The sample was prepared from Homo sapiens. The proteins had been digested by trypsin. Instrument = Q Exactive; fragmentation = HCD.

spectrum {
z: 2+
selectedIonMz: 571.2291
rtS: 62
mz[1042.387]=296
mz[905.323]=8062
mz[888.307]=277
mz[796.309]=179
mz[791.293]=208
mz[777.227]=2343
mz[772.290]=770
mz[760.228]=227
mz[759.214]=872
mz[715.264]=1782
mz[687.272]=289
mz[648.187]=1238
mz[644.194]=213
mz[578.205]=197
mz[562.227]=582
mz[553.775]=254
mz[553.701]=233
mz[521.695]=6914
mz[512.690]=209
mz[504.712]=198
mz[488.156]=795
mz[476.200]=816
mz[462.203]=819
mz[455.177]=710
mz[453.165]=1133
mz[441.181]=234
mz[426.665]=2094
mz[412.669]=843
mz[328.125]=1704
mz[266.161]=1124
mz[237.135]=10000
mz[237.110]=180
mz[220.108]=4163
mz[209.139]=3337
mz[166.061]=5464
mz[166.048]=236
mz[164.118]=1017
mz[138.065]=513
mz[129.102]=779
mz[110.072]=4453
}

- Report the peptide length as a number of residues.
  Length: 9 residues.

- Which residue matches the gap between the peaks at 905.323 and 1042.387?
  gap=137.064; residue=histidine (H); residue mass=137.059

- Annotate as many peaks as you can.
  imm(H)	110.072
a2	209.139
b2	237.135
int(HK)	266.161
y3	328.125
y7 2+	453.165
b7 2+	476.200
y4	488.156
b8 2+	504.712
y8-H2O 2+	512.690
y8 2+	521.695
prec-H2O 2+	562.227
int(KEC[Carbamidomethyl]C[Carbamidomethyl])	578.205
y5	648.187
y6-H2O	759.214
y6	777.227
y7	905.323
y8	1042.387

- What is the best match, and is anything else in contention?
  VHKEC[Carbamidomethyl]C[Carbamidomethyl]HGD
Confidence: confident
Other possibilities: -